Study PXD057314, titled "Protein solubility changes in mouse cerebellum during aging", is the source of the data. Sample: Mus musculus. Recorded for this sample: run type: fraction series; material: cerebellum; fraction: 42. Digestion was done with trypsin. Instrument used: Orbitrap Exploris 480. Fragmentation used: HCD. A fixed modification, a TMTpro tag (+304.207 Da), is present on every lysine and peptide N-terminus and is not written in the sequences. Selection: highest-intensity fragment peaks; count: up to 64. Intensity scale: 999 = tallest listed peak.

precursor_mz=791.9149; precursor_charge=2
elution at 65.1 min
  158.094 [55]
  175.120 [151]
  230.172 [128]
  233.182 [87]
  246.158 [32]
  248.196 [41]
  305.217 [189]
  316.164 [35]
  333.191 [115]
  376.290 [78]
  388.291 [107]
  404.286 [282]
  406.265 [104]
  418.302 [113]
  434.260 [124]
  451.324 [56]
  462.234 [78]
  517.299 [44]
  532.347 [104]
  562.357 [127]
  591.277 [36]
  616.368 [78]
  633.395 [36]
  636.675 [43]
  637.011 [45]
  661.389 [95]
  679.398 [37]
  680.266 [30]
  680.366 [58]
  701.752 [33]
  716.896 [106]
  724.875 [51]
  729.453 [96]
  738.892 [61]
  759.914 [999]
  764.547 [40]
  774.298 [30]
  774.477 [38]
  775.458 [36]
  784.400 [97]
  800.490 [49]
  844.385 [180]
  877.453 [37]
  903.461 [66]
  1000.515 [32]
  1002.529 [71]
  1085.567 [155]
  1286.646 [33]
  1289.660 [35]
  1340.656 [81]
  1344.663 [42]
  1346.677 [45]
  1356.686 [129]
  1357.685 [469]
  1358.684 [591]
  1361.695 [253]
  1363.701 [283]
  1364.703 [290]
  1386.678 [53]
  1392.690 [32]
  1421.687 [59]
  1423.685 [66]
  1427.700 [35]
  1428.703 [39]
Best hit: EM[+15.9949]VLAQEESAR
Probability correct: 90%
Formula: C59[13C]7H112N16[15N]2O24S
Mass error: +10.1 ppm
Backbone bonds with an ion: 8 of 10
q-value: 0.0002
Stretches of unproven order: L4-Q6
Peaks accounted for:
  158.094 [55] [y1-NH3]
  175.120 [151] [y1]
  230.172 [128] [unknown]
  233.182 [87] [unknown]
  246.158 [32] [y2]
  248.196 [41] [unknown]
  305.217 [189] [intact tag]
  316.164 [35] [y3-NH3]
  333.191 [115] [y3]
  376.290 [78] [unknown]
  388.291 [107] [unknown]
  404.286 [282] [unknown]
  406.265 [104] [a1]
  418.302 [113] [unknown]
  434.260 [124] [b1]
  451.324 [56] [unknown]
  462.234 [78] [y4]
  517.299 [44] [b2-CH4SO]
  532.347 [104] [unknown]
  562.357 [127] [unknown]
  591.277 [36] [y5]
  616.368 [78] [b3-CH4SO]
  633.395 [36] [unknown]
  636.675 [43] [unknown]
  637.011 [45] [unknown]
  661.389 [95] [unknown]
  679.398 [37] [unknown]
  680.266 [30] [unknown]
  680.366 [58] [b3]
  701.752 [33] [unknown]
  716.896 [106] [unknown]
  724.875 [51] [unknown]
  729.453 [96] [b4-CH4SO]
  738.892 [61] [unknown]
  759.914 [999] [parent-CH4SO 2+]
  764.547 [40] [unknown]
  774.298 [30] [unknown]
  774.477 [38] [unknown]
  775.458 [36] [unknown]
  784.400 [97] [unknown]
  800.490 [49] [b5-CH4SO]
  844.385 [180] [unknown]
  877.453 [37] [unknown]
  903.461 [66] [y8]
  1000.515 [32] [unknown]
  1002.529 [71] [y9]
  1085.567 [155] [y10-CH4SO]
  1286.646 [33] [unknown]
  1289.660 [35] [unknown]
  1340.656 [81] [unknown]
  1344.663 [42] [unknown]
  1346.677 [45] [unknown]
  1356.686 [129] [unknown]
  1357.685 [469] [unknown]
  1358.684 [591] [unknown]
  1361.695 [253] [unknown]
  1363.701 [283] [unknown]
  1364.703 [290] [unknown]
  1386.678 [53] [unknown]
  1392.690 [32] [unknown]
  1421.687 [59] [unknown]
  1423.685 [66] [unknown]
  1427.700 [35] [unknown]
  1428.703 [39] [unknown]